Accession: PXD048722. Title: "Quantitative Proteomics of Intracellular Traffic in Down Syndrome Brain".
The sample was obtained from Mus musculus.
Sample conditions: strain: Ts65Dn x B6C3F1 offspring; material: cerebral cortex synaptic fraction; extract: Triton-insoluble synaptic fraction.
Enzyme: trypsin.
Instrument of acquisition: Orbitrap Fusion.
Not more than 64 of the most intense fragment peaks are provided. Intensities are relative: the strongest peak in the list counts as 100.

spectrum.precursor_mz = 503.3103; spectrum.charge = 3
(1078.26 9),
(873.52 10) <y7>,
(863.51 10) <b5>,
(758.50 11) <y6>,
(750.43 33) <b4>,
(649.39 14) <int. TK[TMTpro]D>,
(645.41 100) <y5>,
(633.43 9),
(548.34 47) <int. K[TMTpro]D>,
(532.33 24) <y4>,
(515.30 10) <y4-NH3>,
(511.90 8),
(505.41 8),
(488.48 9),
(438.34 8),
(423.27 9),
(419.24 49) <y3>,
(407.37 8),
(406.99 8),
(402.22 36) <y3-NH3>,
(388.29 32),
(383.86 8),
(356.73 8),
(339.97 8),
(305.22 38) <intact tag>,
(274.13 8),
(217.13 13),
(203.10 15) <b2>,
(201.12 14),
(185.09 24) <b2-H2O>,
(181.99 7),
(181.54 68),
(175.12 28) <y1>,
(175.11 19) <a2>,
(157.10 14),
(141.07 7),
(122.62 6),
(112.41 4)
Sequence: TTK[TMTpro]DIILPFR (prob. 0.99)
Formula: C64[13C]7H119N15[15N]2O18 | Precursor mass error: -0.3 ppm | Intensity explained: 63% | Cleavages seen: 7 of 9 | Neutral mass: 1506.909 Da